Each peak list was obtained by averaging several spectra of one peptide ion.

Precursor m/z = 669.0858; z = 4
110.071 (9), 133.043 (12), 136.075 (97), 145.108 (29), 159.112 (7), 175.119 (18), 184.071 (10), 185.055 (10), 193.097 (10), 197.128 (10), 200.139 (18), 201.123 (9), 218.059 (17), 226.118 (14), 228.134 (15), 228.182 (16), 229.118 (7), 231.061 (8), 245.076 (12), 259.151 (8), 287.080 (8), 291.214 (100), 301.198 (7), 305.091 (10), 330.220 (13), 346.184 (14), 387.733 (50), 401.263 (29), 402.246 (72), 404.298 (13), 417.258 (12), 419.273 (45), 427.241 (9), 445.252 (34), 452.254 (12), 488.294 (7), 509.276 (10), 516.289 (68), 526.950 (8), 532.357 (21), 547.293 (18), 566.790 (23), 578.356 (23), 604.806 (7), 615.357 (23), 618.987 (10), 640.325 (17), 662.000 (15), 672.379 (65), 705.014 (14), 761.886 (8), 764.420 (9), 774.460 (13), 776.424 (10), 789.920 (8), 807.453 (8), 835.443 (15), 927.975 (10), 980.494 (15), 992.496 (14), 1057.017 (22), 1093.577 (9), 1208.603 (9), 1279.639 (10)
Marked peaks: 175.119: y1 +R; 578.356: y3 +MK(itraq4); 764.420: y5 +AD; 980.494: y7 +SE; 1093.577: y8 +L; 547.293: y8²⁺; 604.806: y9²⁺ +D; 1279.639: y10 +A; 640.325: y10²⁺; 761.886: y13²⁺ +GSV; 259.151: b1 +(itraq4)-N; 346.184: b2 +S; 445.252: b3 +V; 516.289: b4 +A; 615.357: b5 +V; 672.379: b6 +G; 835.443: b7 +Y; 427.241: b3-H2O; 417.258: a3; 488.294: a4; 807.453: a7; 201.123: internal LS; 218.059: internal GC(cam); 228.134: internal AVG; 229.118: internal DL; 287.080: internal C(cam)GS-H2O; 305.091: internal C(cam)GS; 133.043: imm C(cam); 136.075: imm Y; 145.108: tag ion
Putative peptide: (itraq4)-NSVAVGYVGC(cam)GSVADLSEADMK(itraq4)R
Reliability: 99%
Molecular formula: C106[13C]6H185N31[15N]2O38S2
Calculated monoisotopic mass: 2672.3142 Da
Backbone bonds with an ion: 15 of 22
Species: Plasmodium falciparum
Order not shown by the fragments: V8-C10, G11-V13, S17-E18, A19-D20, M21-K22

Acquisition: The sample was taken from Plasmodium falciparum. Precursor fragmentation: HCD.